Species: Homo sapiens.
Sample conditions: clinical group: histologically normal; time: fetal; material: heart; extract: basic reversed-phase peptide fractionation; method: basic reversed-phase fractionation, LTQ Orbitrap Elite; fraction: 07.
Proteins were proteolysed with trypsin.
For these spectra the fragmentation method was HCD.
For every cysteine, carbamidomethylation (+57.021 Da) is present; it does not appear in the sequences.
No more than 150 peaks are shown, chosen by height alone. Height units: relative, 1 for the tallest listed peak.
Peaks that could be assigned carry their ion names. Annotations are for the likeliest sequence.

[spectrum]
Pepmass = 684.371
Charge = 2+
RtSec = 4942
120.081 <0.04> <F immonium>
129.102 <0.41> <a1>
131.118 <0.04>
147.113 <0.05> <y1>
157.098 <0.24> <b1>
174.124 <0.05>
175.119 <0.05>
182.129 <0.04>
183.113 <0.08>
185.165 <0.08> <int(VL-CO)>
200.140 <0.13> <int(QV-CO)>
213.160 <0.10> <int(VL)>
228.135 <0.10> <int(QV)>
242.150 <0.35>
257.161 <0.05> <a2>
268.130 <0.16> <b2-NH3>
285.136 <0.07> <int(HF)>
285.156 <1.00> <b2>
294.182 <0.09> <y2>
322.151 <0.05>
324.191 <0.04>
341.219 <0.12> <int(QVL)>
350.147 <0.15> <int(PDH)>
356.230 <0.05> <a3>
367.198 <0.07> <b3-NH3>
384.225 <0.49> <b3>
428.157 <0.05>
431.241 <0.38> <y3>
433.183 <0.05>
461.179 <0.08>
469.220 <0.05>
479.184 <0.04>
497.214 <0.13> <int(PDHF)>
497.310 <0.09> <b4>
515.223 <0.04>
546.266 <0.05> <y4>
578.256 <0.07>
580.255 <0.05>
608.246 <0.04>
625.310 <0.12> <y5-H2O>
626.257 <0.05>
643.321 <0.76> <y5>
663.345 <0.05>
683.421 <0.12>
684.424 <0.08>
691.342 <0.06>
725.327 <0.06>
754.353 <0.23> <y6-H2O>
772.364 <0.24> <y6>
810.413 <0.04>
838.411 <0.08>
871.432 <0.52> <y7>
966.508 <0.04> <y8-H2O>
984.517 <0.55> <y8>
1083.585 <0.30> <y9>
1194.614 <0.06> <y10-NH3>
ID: (carb)-IQVLVEPDHFK [99%]
Modified residues: carbamylation on the N-terminus
Calculated mass: 1366.7245 Da
Intensity explained: 80%
Bonds covered: 10 of 10
Species: Homo sapiens